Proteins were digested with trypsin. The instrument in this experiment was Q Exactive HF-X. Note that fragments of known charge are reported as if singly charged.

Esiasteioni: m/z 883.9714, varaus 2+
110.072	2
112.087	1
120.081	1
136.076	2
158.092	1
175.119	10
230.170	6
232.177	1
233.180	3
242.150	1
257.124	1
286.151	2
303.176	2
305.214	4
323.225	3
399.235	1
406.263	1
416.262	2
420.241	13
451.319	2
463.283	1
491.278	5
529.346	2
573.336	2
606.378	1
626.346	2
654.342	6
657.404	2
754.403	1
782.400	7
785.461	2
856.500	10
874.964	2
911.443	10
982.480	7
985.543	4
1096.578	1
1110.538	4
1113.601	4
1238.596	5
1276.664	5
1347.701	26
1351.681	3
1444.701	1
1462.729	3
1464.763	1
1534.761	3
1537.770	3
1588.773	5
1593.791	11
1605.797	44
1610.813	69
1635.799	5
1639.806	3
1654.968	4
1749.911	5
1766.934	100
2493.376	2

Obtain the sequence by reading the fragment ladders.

The precursor has m/z 883.9714 and charge 2+, which gives a neutral mass of 1765.928 Da.

y ladder as read from the C-terminus, with water plus a proton (19.018) as the base:
y1 175.119: +156.101 = R
y2 303.176: +128.057 = Q
y3 416.262: +113.086 = L/I
y4 529.346: +113.084 = L/I
y5 657.404: +128.058 = Q
y6 785.461: +128.057 = Q
y7 856.500: +71.039 = A
y8 985.543: +129.043 = E
y9 1113.601: +128.058 = Q
y10 1276.664: +163.063 = Y
y11 1347.701: +71.037 = A
From the end of the y ladder to the whole peptide (MH+): 419.23 = D with the terminal +304.21

b ladder as read from the N-terminus, with a proton (1.007) as the base:
b1 420.241: +419.234 = D with the terminal +304.21
b2 491.278: +71.037 = A
b3 654.342: +163.064 = Y
b4 782.400: +128.058 = Q
b5 911.443: +129.043 = E
b6 982.480: +71.037 = A
b7 1110.538: +128.058 = Q
b8 1238.596: +128.058 = Q
b9 1351.681: +113.085 = L/I
b10 1464.763: +113.082 = L/I
From the end of the b ladder to the whole peptide (MH+, less water): 284.16 = a gap consistent with Q + R

The matched peptide is [TMTpro]-DAYQEAQQLLQR, calculated mass 1765.928 Da. The steps do not tell L from I, so the letters chosen there are not shown by the ladders.

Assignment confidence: near certain, 99%
Assigned peaks: imm R-17 112.087; imm Y 136.076; y1-17 158.092; y1 175.119; y2-17 286.151; y2 303.176; whole tag 305.214; y3-17 399.235; y3 416.262; b1 420.241; a2 463.283; b2 491.278; y4 529.346; a3 626.346; b3 654.342; y5 657.404; a4 754.403; b4 782.400; y6 785.461; y7 856.500; precursor-18^2 874.964; b5 911.443; b6 982.480; y8 985.543; y9-17 1096.578; b7 1110.538; y9 1113.601; b8 1238.596; y10 1276.664; y11 1347.701; b9 1351.681; b10 1464.763; precursor 1766.934